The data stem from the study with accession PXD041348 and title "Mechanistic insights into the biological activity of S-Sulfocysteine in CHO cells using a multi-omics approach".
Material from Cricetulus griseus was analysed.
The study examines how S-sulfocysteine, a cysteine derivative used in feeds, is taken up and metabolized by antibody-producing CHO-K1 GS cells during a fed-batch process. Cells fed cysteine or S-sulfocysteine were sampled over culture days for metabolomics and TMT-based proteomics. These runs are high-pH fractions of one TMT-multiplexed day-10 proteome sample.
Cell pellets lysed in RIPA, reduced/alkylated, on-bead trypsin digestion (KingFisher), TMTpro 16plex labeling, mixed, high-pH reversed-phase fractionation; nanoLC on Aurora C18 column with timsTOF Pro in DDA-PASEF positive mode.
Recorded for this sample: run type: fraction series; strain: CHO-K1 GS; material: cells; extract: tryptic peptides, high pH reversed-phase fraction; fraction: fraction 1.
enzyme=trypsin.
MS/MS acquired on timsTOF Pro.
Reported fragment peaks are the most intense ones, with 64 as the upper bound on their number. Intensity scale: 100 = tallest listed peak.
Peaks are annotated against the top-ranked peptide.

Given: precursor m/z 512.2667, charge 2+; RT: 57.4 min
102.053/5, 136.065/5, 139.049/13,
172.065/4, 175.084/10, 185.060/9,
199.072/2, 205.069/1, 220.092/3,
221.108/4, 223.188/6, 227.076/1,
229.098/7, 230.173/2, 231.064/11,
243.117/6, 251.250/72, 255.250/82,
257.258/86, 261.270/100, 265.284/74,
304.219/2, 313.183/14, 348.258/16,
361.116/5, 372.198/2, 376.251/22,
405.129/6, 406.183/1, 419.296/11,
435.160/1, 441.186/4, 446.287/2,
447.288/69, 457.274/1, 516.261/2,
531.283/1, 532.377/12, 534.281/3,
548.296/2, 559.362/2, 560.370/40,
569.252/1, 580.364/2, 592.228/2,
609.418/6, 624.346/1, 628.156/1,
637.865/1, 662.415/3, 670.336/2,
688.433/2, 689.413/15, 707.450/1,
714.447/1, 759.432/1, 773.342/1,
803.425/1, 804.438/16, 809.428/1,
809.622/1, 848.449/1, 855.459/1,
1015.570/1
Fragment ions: y_2 (220.092), b_1 (376.251), b_2 (447.288), b_3 (560.370), b_4 (689.413), b_5 (804.438), a_1 (348.258), a_2 (419.296), a_3 (532.377)
Potential peptides:
- (tmtpro)-AALEDSN: 90%
Theoretical neutral mass: 1022.5205 Da
Error: -1.6 ppm
Cleavages seen: 5 of 6
Precursor neutral mass: 1022.519 Da
Peptide ends: one end was not made by the enzyme
Residues the ladder does not order: S6-N7